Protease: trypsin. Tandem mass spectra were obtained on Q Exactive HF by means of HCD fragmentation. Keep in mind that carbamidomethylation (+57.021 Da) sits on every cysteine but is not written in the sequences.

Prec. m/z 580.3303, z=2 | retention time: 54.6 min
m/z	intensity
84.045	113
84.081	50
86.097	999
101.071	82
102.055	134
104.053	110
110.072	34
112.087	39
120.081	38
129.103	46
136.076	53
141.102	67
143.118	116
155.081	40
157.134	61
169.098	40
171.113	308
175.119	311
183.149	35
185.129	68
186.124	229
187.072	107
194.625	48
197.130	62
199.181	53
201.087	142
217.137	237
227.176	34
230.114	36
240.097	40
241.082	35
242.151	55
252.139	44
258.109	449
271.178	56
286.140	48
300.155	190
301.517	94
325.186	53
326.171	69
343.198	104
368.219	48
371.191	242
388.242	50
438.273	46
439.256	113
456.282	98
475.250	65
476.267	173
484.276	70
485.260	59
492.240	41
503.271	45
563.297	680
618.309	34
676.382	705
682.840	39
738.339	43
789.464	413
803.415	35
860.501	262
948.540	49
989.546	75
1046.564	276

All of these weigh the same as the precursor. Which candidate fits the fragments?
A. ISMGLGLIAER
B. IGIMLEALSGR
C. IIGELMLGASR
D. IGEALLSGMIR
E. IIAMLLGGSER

D
Series b and y, matched ions: 2 for A, 4 for B, 3 for C, 12 for D and 4 for E.

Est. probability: 99%
Fragment matches:
imm(L/I) 86.097
y(6) 676.382
y(5) 563.297
int(GEA) 258.109
y(7) 789.464
y(1) 175.119
b(2) 171.113
y(10) 1046.564
y(8) 860.501
b(4) 371.191
b(3) 300.155
y(4) 476.267
int(EA) 201.087
imm(E) 102.055
a(2) 143.118
imm(E-H2O) 84.045
imm(M) 104.053
int(GE) 187.072
a(4) 343.198
a(5) 456.282
y(9) 989.546
b(5) 484.276
int(AL) 185.129
int(AL-CO) 157.134
y(2)-NH3 271.178
int(LL-CO) 199.181
int(GEA-H2O) 240.097
imm(R-NH3) 112.087
int(LL) 227.176